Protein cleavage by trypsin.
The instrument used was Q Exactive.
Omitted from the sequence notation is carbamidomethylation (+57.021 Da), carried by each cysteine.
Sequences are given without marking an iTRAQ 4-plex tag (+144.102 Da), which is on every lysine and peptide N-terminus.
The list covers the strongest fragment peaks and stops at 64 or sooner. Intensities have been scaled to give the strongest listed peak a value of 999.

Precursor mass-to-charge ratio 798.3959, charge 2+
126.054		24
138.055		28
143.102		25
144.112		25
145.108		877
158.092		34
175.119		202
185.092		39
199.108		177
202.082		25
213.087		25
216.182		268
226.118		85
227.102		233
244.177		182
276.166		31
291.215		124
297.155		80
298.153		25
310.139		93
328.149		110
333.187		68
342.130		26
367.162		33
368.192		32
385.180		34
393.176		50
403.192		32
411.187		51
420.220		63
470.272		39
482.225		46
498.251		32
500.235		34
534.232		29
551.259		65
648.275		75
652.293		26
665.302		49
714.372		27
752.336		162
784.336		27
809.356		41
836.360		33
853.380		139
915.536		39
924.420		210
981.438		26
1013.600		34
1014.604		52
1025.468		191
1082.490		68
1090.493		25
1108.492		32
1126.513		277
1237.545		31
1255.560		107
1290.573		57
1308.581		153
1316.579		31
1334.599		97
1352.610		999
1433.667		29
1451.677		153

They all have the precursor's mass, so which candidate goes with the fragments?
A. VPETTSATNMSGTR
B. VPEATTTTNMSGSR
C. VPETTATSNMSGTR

Choose C, VPETTATSNMSGTR. Matched b and y ions by option: 13 for A, 8 for B and 15 for C.

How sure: 0.99
Peak labels: 145.108 = whole tag, 158.092 = y1-NH3, 175.119 = y1, 199.108 = int(PE-CO), 202.082 = int(SN), 216.182 = a1, 227.102 = int(PE), 244.177 = b1, 276.166 = y2, 310.139 = int(PET-H2O), 328.149 = int(PET), 333.187 = y3, 403.192 = y4-NH3, 420.220 = y4, 470.272 = b3, 500.235 = int(PETTA), 534.232 = y5-NH3, 551.259 = y5, 648.275 = y6-NH3, 665.302 = y6, 752.336 = y7, 836.360 = y8-NH3, 853.380 = y8, 924.420 = y9, 1025.468 = y10, 1108.492 = y11-H2O, 1126.513 = y11, 1237.545 = y12-H2O, 1255.560 = y12, 1334.599 = y13-H2O, 1352.610 = y13